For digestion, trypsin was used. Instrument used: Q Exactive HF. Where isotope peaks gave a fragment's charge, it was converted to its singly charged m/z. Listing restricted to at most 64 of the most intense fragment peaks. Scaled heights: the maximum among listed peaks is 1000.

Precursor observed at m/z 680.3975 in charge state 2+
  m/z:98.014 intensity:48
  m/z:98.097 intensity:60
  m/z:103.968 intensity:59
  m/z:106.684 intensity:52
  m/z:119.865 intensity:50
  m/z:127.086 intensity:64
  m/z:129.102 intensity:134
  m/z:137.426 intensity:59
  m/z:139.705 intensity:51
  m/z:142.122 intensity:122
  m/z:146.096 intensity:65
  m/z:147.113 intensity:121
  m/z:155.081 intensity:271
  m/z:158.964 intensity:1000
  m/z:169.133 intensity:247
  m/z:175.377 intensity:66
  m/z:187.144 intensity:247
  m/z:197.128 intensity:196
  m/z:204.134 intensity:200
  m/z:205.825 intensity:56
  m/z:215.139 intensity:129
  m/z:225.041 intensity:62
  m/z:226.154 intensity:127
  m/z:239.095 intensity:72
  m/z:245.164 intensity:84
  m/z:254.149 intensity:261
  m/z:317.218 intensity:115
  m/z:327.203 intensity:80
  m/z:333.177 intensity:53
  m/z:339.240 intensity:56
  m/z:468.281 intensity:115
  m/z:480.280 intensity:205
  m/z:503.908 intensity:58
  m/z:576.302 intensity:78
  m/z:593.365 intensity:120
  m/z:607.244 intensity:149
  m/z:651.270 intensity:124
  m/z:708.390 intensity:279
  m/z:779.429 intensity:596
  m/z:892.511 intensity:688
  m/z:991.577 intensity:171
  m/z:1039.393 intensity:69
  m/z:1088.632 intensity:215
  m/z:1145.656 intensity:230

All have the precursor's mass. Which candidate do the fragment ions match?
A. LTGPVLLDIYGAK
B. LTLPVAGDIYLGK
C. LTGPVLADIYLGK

C - LTGPVLADIYLGK.

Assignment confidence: 99%
Fragment assignments: 127.086 (int. GP-CO), 129.102 (y1-H2O), 147.113 (y1), 155.081 (int. GP), 187.144 (a2), 197.128 (b2-H2O), 204.134 (y2), 215.139 (b2), 254.149 (b3-H2O), 317.218 (y3), 468.281 (b5), 480.280 (y4), 593.365 (y5), 708.390 (y6), 779.429 (y7), 892.511 (y8), 991.577 (y9), 1088.632 (y10), 1145.656 (y11)